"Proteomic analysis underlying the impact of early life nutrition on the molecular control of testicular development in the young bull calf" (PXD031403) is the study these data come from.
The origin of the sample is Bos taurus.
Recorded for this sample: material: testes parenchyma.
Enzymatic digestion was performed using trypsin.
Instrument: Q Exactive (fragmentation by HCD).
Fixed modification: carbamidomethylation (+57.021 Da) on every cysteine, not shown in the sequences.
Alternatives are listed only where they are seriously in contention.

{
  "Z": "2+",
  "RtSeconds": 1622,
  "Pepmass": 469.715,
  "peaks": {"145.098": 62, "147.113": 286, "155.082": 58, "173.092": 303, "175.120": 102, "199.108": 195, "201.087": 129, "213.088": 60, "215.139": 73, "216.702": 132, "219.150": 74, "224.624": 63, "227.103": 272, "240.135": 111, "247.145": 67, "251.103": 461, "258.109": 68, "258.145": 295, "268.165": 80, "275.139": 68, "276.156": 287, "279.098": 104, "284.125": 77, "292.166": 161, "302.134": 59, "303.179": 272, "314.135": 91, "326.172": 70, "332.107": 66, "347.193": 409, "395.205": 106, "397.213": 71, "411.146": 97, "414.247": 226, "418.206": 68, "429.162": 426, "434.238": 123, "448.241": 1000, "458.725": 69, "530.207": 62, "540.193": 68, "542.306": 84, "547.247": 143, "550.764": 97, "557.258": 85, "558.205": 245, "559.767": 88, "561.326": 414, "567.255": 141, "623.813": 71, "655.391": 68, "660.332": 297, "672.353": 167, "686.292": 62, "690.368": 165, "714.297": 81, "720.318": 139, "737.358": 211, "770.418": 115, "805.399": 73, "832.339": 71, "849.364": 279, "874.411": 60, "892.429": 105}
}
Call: DYLEDQR
Reliability: 0.90
Not ruled out: none found
Modified residues: none | Calculated monoisotopic mass: 937.4141 Da | Share of listed intensity explained: 14% | Protein match: Squalene synthase (FDFT1, Q32KR6) | Residues: 219-225 | Species: Bos taurus | Neutral mass: 937.415 Da
Labelled peaks: 251.103 a_2; 660.332 y_5; 303.179 y_2; 547.247 y_4; 279.098 b_2; 175.120 y_1; 418.206 y_3
Probably mixed in: YKPESDELTAEK [z=3] - 147.113 y_1; 276.156 y_2; 292.166 b_2; 347.193 y_3; 448.241 y_4; 561.326 y_5; 690.368 y_6; 720.318 b_6; 805.399 y_7; 849.364 b_7; 892.429 y_8